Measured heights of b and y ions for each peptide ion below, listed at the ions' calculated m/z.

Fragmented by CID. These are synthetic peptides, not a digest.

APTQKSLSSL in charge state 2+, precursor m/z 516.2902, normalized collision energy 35
169.097  6.4 "b2"
219.134  21.3 "y2"
270.145  8.5 "b3"
306.166  8.5 "y3"
363.711  2.1 "b7++"
381.721  4.3 "y7++"
398.203  14.9 "b4"
407.227  10.6 "b8++"
419.250  6.4 "y4"
432.245  38.3 "y8++"
450.743  25.5 "b9++"
480.772  100.0 "y9++"
506.282  57.5 "y5"
526.298  8.5 "b5"
613.330  4.3 "b6"
634.377  25.5 "y6"
726.414  23.4 "b7"
762.436  14.9 "y7"
813.446  23.4 "b8"
863.483  36.2 "y8"
900.479  6.4 "b9"

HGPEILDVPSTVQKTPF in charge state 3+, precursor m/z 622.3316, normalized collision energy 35
263.139  19.0 "y2"
364.187  1.0 "y3"
431.227  2.0 "b8++"
492.282  2.0 "y4"
502.774  9.0 "y9++"
687.357  1.0 "b13++"
719.409  1.0 "y6"
751.404  5.0 "b14++"
762.378  3.0 "b7"
801.928  100.0 "b15++"
861.446  9.0 "b8"
1004.541  2.0 "y9"

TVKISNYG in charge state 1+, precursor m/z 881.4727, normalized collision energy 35
329.218  15.0 "b3"
353.146  2.0 "y3"
440.178  2.0 "y4"
442.302  61.0 "b4"
529.334  20.0 "b5"
553.262  11.0 "y5"
643.377  39.0 "b6"
681.357  78.0 "y6"
780.425  3.0 "y7"
806.441  100.0 "b7"

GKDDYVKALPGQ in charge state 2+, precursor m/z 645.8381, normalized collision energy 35
186.124  1.0 "b2"
204.098  3.0 "y2"
301.151  50.0 "y3"
414.235  6.0 "y4"
416.178  7.0 "b4"
485.272  2.0 "y5"
544.293  6.0 "b10++"
553.280  2.0 "y10++"
572.803  6.0 "b11++"
579.241  11.0 "b5"
613.367  27.0 "y6"
617.327  11.0 "y11++"
678.309  14.0 "b6"
712.435  13.0 "y7"
806.404  8.0 "b7"
875.499  12.0 "y8"
877.441  8.0 "b8"
990.525  100.0 "y9"
1087.578  2.0 "b10"
1105.552  15.0 "y10"
1144.600  4.0 "b11"

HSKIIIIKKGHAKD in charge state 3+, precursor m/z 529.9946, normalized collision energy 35
225.098  25.0 "b2"
262.140  18.7 "y2"
290.184  12.5 "b5++"
333.177  56.3 "y3"
346.726  18.7 "b6++"
392.227  12.5 "y7++"
403.268  6.2 "b7++"
448.769  25.0 "y8++"
466.277  18.7 "b4"
467.316  43.7 "b8++"
505.311  6.2 "y9++"
559.874  12.5 "b10++"
618.395  25.0 "y11++"
628.404  50.0 "b11++"
655.352  62.5 "y6"
663.922  100.0 "b12++"
682.443  75.0 "y12++"
692.445  25.0 "b6"
725.959  37.5 "y13++"
783.447  25.0 "y7"
805.529  43.7 "b7"
896.531  12.5 "y8"

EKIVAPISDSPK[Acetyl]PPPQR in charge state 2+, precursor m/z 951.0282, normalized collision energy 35
371.229  5.0 "b3"
400.230  2.0 "y3"
419.755  1.0 "b8++"
470.297  7.0 "b4"
497.283  6.0 "y4"
520.785  2.0 "b10++"
541.334  13.0 "b5"
594.336  57.0 "y5"
638.387  1.0 "b6"
654.364  1.0 "b12++"
680.865  5.0 "y12++"
702.890  2.0 "b13++"
716.383  7.0 "y13++"
751.471  6.0 "b7"
764.441  5.0 "y6"
765.917  6.0 "y14++"
799.943  1.0 "b15++"
822.459  6.0 "y15++"
838.503  5.0 "b8"
861.494  18.0 "y7"
863.972  2.0 "b16++"
886.507  8.0 "y16++"
948.526  1.0 "y8"
1040.562  6.0 "b10"
1063.553  7.0 "y9"
1150.585  16.0 "y10"
1263.669  3.0 "y11"
1307.721  27.0 "b12"
1360.722  100.0 "y12"
1404.773  2.0 "b13"
1431.759  28.0 "y13"
1530.828  11.0 "y14"
1643.911  3.0 "y15"